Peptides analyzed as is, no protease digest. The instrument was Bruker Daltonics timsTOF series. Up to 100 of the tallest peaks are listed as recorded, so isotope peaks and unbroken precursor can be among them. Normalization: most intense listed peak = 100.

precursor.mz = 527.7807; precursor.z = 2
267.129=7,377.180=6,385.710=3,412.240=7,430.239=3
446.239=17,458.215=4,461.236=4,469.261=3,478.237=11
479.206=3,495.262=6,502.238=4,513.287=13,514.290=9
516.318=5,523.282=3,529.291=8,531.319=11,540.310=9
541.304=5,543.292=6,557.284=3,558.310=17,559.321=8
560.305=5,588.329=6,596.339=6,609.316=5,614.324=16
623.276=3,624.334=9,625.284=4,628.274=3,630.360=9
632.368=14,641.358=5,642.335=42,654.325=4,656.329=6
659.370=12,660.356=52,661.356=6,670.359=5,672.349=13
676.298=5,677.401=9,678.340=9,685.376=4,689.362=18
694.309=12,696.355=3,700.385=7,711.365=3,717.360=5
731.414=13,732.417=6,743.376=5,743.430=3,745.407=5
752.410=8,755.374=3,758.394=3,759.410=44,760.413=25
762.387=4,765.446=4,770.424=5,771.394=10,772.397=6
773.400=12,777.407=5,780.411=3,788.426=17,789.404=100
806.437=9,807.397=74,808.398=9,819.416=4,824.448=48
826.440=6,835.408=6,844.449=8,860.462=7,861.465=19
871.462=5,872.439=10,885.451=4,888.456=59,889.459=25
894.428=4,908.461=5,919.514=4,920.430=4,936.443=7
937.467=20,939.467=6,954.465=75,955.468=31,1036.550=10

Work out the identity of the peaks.
267.129 -> y2, 377.180 -> y3-H2O, 385.710 -> b7-H2O²⁺, 446.239 -> b4, 478.237 -> y8²⁺, 479.206 -> y4-NH3, 531.319 -> a5, 541.304 -> b5-H2O, 559.321 -> b5, 609.316 -> y5, 632.368 -> a6, 642.335 -> b6-H2O, 660.356 -> b6, 661.356 -> b6 M+1, 678.340 -> y6-H2O, 696.355 -> y6, 770.424 -> b7-H2O, 771.394 -> b7-NH3, 772.397 -> b7-NH3 M+1, 788.426 -> b7, 806.437 -> y7-H2O, 807.397 -> y7-NH3, 808.398 -> y7-NH3 M+1, 824.448 -> y7, 871.462 -> b8-H2O, 872.439 -> b8-NH3, 937.467 -> y8-H2O

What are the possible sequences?
VMKSLTQTF (99%)
Likely interfering peptide: VFIRGGEEF (2+, m/z 527.27): 516.318 -> b4, 630.360 -> b6, 694.309 -> y6, 759.410 -> b7, 888.456 -> b8, 954.465 -> y8